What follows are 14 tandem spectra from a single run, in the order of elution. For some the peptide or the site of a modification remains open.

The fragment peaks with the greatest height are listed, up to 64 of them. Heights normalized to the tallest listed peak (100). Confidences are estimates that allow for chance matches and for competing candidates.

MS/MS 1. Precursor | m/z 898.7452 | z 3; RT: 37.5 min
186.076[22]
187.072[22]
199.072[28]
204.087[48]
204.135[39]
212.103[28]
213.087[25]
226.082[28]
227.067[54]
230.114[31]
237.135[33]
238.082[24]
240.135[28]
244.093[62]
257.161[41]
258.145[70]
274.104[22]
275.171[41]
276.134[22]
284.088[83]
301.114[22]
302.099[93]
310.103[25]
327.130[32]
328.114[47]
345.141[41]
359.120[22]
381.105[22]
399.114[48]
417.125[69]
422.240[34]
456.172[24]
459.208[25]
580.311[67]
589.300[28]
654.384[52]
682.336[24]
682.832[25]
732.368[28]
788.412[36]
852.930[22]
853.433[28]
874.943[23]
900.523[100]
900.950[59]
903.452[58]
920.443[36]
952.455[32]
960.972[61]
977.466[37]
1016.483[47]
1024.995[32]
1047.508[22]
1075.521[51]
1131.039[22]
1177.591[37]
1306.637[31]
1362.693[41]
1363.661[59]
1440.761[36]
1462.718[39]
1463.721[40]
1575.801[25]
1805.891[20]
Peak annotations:
187.072: internal GE
212.103: internal QT-H2O
230.114: internal QT
244.093: internal DQ
257.161: y(2)-H2O
258.145: y(2)-NH3
274.104: a(3)
275.171: y(2)
276.134: internal FQ
284.088: b(3)-H2O
301.114: internal AGDG
302.099: b(3)
327.130: internal DQT-H2O
345.141: internal DQT
399.114: b(4)-H2O
417.125: b(4)
422.240: y(3)
459.208: internal DTEL
580.311: y(5)
589.300: y(11) 2+
682.336: y(12) 2+
682.832: y(12) 2+ isotope
788.412: y(14) 2+
852.930: y(15) 2+
853.433: y(15) 2+ isotope
903.452: y(16) 2+
920.443: y(9)
952.455: y(17)-NH3 2+
960.972: y(17) 2+
1016.483: y(18)-NH3 2+
1024.995: y(18) 2+
1075.521: y(19) 2+
1131.039: y(20)-NH3 2+
1177.591: y(11)
1363.661: y(12)
1462.718: y(13)
1463.721: y(13) isotope
1575.801: y(14)
1805.891: y(16)
Interpretation: DGEDQTQDTELVE[Carbamidomethyl]TRPAGDGTFQK (0.75)

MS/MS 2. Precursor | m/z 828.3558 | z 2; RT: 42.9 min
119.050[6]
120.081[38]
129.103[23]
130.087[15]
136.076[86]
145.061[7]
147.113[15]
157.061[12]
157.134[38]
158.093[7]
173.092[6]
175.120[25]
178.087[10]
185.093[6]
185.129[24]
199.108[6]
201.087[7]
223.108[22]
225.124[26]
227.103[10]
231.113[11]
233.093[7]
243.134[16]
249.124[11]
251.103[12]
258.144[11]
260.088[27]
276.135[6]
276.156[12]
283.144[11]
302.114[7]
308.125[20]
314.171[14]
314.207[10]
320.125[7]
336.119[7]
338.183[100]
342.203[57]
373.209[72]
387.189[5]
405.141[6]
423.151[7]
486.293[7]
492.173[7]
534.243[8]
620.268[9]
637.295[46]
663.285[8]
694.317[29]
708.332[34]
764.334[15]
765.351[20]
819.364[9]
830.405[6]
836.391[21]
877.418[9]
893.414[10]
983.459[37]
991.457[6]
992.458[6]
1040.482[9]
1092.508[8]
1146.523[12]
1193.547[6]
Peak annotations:
120.081: imm F
136.076: imm Y
158.093: y(1)-NH3
175.120: y(1)
185.093: internal PS
223.108: a(2)
233.093: b(2)-H2O
251.103: b(2)
260.088: internal SD[Carbamidomethyl]
276.135: internal FQ
308.125: internal D[Carbamidomethyl]Y-CO
320.125: b(3)-H2O
336.119: internal D[Carbamidomethyl]Y
338.183: y(2)
405.141: internal SD[Carbamidomethyl]Y-H2O
423.151: internal SD[Carbamidomethyl]Y
492.173: b(4)-H2O
620.268: y(5)-NH3
637.295: y(5)
708.332: y(6)
819.364: y(7)-NH3
836.391: y(7)
983.459: y(8)
1146.523: y(9)
Interpretation: YSSD[Carbamidomethyl]YFQAPSDYR (0.60); alternatively [Carbamidomethyl]-YSSDYFQAPSDYR (0.10)
The fragments leave the site open.

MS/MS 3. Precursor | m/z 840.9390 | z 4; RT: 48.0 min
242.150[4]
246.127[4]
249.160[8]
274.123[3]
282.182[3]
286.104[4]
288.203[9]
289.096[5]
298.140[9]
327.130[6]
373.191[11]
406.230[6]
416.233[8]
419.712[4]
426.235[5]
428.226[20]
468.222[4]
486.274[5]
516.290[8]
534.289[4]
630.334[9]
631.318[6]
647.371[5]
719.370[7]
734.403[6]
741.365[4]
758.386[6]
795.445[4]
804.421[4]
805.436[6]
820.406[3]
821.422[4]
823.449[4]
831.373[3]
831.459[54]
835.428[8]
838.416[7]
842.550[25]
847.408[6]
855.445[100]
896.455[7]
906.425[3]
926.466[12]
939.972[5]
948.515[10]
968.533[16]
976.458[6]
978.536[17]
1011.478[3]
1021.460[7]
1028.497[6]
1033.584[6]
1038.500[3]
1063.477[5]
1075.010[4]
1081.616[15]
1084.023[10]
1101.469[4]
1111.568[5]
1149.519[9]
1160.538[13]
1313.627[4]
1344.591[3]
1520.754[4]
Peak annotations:
242.150: internal QI
246.127: internal IC[Carbamidomethyl]-CO
274.123: internal IC[Carbamidomethyl]
289.096: internal C[Carbamidomethyl]Q
373.191: b(3)
419.712: y(7)-NH3 2+
428.226: y(7) 2+
468.222: internal PQNQ
486.274: b(4)
516.290: y(4)
630.334: y(5)
741.365: y(6)-NH3
758.386: y(6)
805.436: b(7)-H2O
823.449: b(7)
838.416: y(7)-NH3
855.445: y(7)
896.455: b(16) 2+
926.466: y(16)-H2O 2+
939.972: b(17) 2+
968.533: y(8)
1011.478: b(18)-NH3 2+
1033.584: b(9)
1075.010: b(19)-H2O 2+
1081.616: y(9)
1084.023: b(19) 2+
Interpretation: VIC[Carbamidomethyl]ILSHPIKNTN[Deamidated]DANSC[Carbamidomethyl]QIIIPQNQVNR (0.35); alternatively VIC[Carbamidomethyl]ILSHPIKN[Deamidated]TNDANSC[Carbamidomethyl]QIIIPQNQVNR (0.30); alternatively VIC[Carbamidomethyl]ILSHPIKNTNDAN[Deamidated]SC[Carbamidomethyl]QIIIPQNQVNR (0.25)
The fragments leave the site open.

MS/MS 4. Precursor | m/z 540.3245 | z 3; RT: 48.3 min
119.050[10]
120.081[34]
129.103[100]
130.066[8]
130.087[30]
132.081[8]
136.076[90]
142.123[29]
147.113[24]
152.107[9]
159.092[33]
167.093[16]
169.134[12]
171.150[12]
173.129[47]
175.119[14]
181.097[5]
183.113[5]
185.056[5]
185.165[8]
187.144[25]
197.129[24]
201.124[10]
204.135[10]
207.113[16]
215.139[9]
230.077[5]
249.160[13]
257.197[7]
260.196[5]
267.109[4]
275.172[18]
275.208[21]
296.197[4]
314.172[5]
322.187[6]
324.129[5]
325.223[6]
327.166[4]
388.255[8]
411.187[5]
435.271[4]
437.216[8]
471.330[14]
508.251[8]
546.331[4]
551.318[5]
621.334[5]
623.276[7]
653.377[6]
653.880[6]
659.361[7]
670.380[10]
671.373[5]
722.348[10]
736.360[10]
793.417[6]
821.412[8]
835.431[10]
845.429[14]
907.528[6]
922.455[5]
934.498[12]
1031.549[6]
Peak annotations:
129.103: y(1)-H2O
130.087: y(1)-NH3
147.113: y(1)
187.144: a(2)
197.129: b(2)-H2O
215.139: b(2)
257.197: y(2)-H2O
275.208: y(2)
296.197: b(3)-H2O
471.330: y(4)
546.331: y(9) 2+
653.377: y(11) 2+
653.880: y(11) 2+ isotope
Interpretation: ITVVDALH[Carbamidomethyl]EIPVKK (0.60); alternatively ITVVDALHE[Carbamidomethyl]IPVKK (0.15)
The fragments leave the site open.

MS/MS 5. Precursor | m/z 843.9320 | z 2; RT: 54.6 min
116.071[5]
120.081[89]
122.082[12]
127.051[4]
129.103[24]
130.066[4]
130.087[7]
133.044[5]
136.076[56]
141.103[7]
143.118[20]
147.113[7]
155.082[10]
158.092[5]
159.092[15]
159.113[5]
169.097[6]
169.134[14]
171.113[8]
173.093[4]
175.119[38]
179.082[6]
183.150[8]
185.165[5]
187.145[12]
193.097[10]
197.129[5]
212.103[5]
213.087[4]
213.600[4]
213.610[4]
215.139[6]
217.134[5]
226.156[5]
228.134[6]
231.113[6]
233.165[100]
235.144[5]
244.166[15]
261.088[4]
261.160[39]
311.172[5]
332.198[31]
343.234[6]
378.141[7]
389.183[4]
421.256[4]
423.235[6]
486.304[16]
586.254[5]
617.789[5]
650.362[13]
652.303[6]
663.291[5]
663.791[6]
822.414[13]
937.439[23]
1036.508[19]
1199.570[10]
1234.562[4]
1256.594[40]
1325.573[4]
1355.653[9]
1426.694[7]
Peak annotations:
120.081: imm F
136.076: imm Y
143.118: internal AV-CO
158.092: y(1)-NH3
171.113: internal AV
175.119: y(1)
228.134: internal AVG
233.165: a(2)
261.160: b(2)
332.198: b(3)
421.256: y(3)
650.362: y(5)
822.414: y(6)
937.439: y(7)
1036.508: y(8)
1199.570: y(9)
1256.594: y(10)
1355.653: y(11)
1426.694: y(12)
Interpretation: FIAVGYVDD[Carbamidomethyl]TQFVR (0.75)

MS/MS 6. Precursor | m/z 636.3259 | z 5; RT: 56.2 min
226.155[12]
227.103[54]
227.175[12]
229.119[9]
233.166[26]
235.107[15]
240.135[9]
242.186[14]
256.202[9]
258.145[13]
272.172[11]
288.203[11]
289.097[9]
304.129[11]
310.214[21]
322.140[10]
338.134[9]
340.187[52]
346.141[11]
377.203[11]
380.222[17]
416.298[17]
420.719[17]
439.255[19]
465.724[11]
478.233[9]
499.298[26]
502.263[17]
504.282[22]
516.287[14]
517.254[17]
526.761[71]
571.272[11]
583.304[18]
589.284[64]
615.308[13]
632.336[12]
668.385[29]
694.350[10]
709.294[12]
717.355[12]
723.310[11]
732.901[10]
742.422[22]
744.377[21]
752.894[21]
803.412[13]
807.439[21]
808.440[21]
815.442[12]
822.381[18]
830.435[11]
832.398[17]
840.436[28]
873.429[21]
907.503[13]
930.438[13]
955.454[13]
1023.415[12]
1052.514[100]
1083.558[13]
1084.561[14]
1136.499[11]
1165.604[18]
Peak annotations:
235.107: b(2)
304.129: b(3)-H2O
310.214: internal IVP
322.140: b(3)
340.187: internal PEI
416.298: y(3)
420.719: y(7) 2+
439.255: internal PIVE
478.233: y(8) 2+
502.263: y(13) 3+
526.761: y(9) 2+
583.304: y(10) 2+
668.385: y(5)
723.310: b(6)
744.377: y(13)-NH3 2+
752.894: y(13) 2+
840.436: y(7)
955.454: y(8)
1023.415: b(9)
1052.514: y(9)
1136.499: b(10)
1165.604: y(10)
Interpretation: YASIC[Carbamidomethyl]QQN[Deamidated]GIVPIVEPEILPDGDHDLKR (0.85)

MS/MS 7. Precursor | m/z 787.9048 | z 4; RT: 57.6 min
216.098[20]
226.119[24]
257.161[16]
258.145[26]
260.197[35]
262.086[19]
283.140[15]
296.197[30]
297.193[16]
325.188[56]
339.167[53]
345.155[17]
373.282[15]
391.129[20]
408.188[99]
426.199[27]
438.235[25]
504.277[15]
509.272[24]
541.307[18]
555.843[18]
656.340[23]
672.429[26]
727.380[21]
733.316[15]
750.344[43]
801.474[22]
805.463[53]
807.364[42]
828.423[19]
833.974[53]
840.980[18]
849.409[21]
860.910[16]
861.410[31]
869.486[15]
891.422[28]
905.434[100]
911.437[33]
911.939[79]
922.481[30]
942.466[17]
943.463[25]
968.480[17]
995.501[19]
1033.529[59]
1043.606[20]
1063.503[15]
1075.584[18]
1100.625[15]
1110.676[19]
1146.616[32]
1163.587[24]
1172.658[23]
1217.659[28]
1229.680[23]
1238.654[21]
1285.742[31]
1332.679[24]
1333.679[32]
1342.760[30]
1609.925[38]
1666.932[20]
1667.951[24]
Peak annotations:
260.197: y(2)
373.282: y(3)
672.429: y(6)
733.316: b(7)-NH3
750.344: b(7)
801.474: y(7)
805.463: y(14) 2+
840.980: y(15) 2+
849.409: b(8)
1043.606: y(9)
1172.658: y(10)
1285.742: y(11)
1609.925: y(14)
Interpretation: YGKDATNVGD[Carbamidomethyl]EGGFAPNILENKEGLELLK (0.15); alternatively YGKDATNVGDE[Carbamidomethyl]GGFAPNILENKEGLELLK (0.10)
The fragments leave the site open.

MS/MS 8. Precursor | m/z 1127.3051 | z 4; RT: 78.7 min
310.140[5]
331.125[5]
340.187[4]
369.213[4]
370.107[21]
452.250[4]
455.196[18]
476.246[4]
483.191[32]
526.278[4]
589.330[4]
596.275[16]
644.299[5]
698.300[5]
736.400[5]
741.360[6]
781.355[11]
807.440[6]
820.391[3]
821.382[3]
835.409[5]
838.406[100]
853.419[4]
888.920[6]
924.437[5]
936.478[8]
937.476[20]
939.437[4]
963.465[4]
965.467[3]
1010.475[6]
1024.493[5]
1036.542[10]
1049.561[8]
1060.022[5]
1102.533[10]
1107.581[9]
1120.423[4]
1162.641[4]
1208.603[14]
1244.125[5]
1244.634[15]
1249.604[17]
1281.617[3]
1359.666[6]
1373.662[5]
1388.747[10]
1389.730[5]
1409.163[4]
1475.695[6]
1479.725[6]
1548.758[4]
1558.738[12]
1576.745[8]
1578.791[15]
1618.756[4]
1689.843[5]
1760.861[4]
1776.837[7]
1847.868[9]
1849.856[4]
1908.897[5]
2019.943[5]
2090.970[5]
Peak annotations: -
Interpretation: no confident match

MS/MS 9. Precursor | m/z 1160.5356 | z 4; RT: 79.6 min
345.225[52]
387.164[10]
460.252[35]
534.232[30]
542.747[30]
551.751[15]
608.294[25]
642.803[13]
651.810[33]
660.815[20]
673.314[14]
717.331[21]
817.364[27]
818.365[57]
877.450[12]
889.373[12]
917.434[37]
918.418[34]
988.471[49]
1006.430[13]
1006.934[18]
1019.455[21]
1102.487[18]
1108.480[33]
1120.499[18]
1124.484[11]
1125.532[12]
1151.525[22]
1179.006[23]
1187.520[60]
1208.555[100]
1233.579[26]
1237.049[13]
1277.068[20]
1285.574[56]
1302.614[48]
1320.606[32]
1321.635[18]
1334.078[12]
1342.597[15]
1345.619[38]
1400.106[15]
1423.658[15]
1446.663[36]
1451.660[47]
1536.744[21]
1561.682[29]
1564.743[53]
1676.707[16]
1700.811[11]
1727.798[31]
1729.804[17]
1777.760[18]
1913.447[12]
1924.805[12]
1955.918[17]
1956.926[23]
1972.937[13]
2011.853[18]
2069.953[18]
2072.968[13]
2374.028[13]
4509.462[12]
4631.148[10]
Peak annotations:
345.225: y(3)
387.164: b(3)
460.252: y(4)
534.232: b(4)
551.751: b(9)-H2O 2+
608.294: b(10)-H2O 2+
651.810: b(11)-H2O 2+
660.815: b(11) 2+
673.314: y(12) 2+
717.331: b(12)-H2O 2+
817.364: b(6)
818.365: y(7)
889.373: y(16) 2+
917.434: y(8)
918.418: b(7)
988.471: y(9)
1006.430: y(18) 2+
1006.934: y(18) 2+ isotope
1019.455: b(8)
1102.487: b(9)-H2O
1108.480: y(20) 2+
1120.499: b(9)
1151.525: y(10)
1179.006: y(22)-NH3 2+
1187.520: y(22) 2+
1208.555: y(11)
1233.579: b(10)
1237.049: y(23) 2+
1277.068: y(24)-NH3 2+
1285.574: y(24) 2+
1302.614: b(11)-H2O
1320.606: b(11)
1334.078: y(25)-NH3 2+
1342.597: y(25) 2+
1345.619: y(12)
1400.106: y(26) 2+
1423.658: a(12)
1446.663: y(13)
1451.660: b(12)
1536.744: a(13)
1561.682: y(14)
1564.743: b(13)
1676.707: y(15)
1727.798: b(14)
1777.760: y(16)
1924.805: y(17)
1955.918: b(16)
1956.926: b(16) isotope
2011.853: y(18)
2069.953: b(17)
2374.028: y(22)
Interpretation: DRDFPWTTTLSMLYIDNPVGTGFSFTDDTHGYAVNEDDVAR (0.90)

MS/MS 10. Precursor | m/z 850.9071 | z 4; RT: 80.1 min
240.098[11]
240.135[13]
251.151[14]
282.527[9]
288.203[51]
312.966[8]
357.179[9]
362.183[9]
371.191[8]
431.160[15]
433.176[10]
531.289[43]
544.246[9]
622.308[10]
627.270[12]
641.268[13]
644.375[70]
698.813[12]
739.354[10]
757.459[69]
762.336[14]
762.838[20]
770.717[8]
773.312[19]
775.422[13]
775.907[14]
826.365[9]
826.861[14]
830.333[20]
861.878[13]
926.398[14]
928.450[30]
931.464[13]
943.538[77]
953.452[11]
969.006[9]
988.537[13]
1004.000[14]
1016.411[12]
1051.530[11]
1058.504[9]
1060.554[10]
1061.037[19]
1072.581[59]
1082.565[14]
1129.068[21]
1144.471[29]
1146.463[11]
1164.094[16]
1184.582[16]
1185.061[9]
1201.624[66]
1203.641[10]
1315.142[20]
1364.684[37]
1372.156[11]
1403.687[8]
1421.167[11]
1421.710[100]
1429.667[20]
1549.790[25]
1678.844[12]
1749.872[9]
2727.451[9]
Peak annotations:
251.151: internal HL
288.203: y(2)
357.179: internal LNE
371.191: internal LEQ
431.160: b(4)-H2O
531.289: y(4)
544.246: b(5)-H2O
641.268: b(11) 2+
644.375: y(5)
757.459: y(6)
762.336: b(13) 2+
762.838: b(13) 2+ isotope
773.312: b(7)
826.365: b(14) 2+
826.861: b(14) 2+ isotope
830.333: b(8)
861.878: b(15) 2+
926.398: b(16) 2+
943.538: y(7)
1004.000: y(16) 2+
1016.411: b(9)
1051.530: y(17)-H2O 2+
1060.554: y(17) 2+
1072.581: y(8)
1129.068: y(18) 2+
1144.471: b(10)
1184.582: y(9)-NH3
1201.624: y(9)
1364.684: y(10)
1403.687: y(11)-H2O
1421.710: y(11)
1549.790: y(12)
1678.844: y(13)
1749.872: y(14)
Interpretation: M[Oxidation]VSDIN[Ammonia-loss]NGWQHLEQAEKGYEEWLLNEIR (0.30); alternatively M[Oxidation]VSDINN[Ammonia-loss]GWQHLEQAEKGYEEWLLNEIR (0.30); alternatively M[Oxidation]VSDINNGWQ[Ammonia-loss]HLEQAEKGYEEWLLNEIR (0.10)
The fragments leave the site open.

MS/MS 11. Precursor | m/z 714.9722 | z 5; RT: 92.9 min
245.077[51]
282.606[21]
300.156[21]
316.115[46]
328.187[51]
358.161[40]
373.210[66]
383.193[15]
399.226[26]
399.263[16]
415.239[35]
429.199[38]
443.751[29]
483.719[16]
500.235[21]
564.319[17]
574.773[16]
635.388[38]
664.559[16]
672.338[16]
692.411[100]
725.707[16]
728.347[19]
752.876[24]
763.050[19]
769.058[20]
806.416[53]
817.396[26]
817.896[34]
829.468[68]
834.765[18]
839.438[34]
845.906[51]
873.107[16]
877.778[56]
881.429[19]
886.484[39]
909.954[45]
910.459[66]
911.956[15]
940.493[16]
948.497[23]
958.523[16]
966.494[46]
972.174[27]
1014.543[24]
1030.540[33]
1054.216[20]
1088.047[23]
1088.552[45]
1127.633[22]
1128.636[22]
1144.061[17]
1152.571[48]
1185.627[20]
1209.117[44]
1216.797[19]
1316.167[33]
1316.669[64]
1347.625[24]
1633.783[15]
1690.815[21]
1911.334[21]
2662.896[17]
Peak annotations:
245.077: internal DE
300.156: b(3)
316.115: internal ADE
328.187: internal LVD
358.161: internal DEL
399.226: internal ALVD
429.199: internal LADE
443.751: y(7) 2+
564.319: y(9) 2+
635.388: y(5)
692.411: y(6)
725.707: y(18) 3+
728.347: b(7)
752.876: y(12) 2+
806.416: y(20) 3+
817.396: y(13) 2+
817.896: y(13) 2+ isotope
839.438: y(21) 3+
845.906: y(14) 2+
877.778: y(22) 3+
886.484: y(7)
909.954: y(15) 2+
910.459: y(15) 2+ isotope
940.493: b(9)
948.497: y(24) 3+
966.494: y(16) 2+
972.174: y(25) 3+
1014.543: y(8)
1030.540: y(17) 2+
1088.047: y(18) 2+
1088.552: y(18) 2+ isotope
1127.633: y(9)
1128.636: y(9) isotope
1144.061: y(19)-NH3 2+
1152.571: y(19) 2+
1209.117: y(20) 2+
1316.167: y(22) 2+
1316.669: y(22) 2+ isotope
1633.783: y(13)
1690.815: y(14)
Interpretation: DLADELALVDVIEDKLKGEMMDLQH[Carbamidomethyl]GSLFLR (0.70)

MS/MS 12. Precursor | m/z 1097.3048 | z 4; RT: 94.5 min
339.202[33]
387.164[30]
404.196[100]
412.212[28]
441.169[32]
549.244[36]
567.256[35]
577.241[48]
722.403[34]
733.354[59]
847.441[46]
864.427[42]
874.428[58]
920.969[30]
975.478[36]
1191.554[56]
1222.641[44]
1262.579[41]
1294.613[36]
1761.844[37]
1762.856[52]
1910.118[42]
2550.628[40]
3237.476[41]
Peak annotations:
339.202: internal PQL
387.164: y(3)-NH3
404.196: y(3)
577.241: b(5)-H2O
733.354: y(6)
975.478: y(8)
1191.554: y(10)
1262.579: y(11)
1294.613: b(11)
1761.844: y(15)
1762.856: y(15) isotope
Interpretation: AYSSWPTYPQLYVSGELIGGLDIIKELEASEELDTIC[Carbamidomethyl]PK selected as M+1 (0.60)

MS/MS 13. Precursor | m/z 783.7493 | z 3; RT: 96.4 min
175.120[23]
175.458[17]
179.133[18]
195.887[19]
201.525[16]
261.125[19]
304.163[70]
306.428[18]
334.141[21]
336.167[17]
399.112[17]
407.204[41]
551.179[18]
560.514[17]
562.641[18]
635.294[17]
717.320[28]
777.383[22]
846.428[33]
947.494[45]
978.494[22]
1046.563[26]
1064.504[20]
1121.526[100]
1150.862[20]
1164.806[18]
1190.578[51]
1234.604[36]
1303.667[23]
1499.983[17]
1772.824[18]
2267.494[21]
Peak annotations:
175.120: y(1)
304.163: y(2)
336.167: b(3)
407.204: b(4)
777.383: b(8)
846.428: y(7)
947.494: b(10)
1046.563: b(11)
1190.578: y(10)
1303.667: y(11)
Interpretation: [Formyl]-VAHALAEGLGVIAC[Carbamidomethyl]IGEKLDER (0.35)

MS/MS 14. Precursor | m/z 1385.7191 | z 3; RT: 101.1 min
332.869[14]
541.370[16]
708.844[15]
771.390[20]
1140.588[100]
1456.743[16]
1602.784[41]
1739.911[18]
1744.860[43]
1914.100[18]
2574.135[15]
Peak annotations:
771.390: b(14) 2+
1140.588: y(9)
1602.784: y(13)
1739.911: b(16)
1744.860: y(15)
Interpretation: IGELLDQASVTREEVVSELGNGIAAFESVPTAIYC[Carbamidomethyl]FLR selected as M+1 (0.50); alternatively IGELLDQASVTREEVVSELGN[Deamidated]GIAAFESVPTAIYC[Carbamidomethyl]FLR (0.10)
A deamidated peptide is hard to tell from a heavier isotope of the unmodified one.

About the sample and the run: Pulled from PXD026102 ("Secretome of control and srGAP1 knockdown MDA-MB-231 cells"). Source species: Homo sapiens. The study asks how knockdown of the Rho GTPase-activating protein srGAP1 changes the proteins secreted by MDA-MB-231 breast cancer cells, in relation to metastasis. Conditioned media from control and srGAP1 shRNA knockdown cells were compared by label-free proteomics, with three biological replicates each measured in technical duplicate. Sample details: strain: MDA-MB-231; material: conditioned medium (secretome); health: breast cancer; time: 48 h conditioning. Digestion was done with trypsin. Analysis was carried out on Q Exactive HF.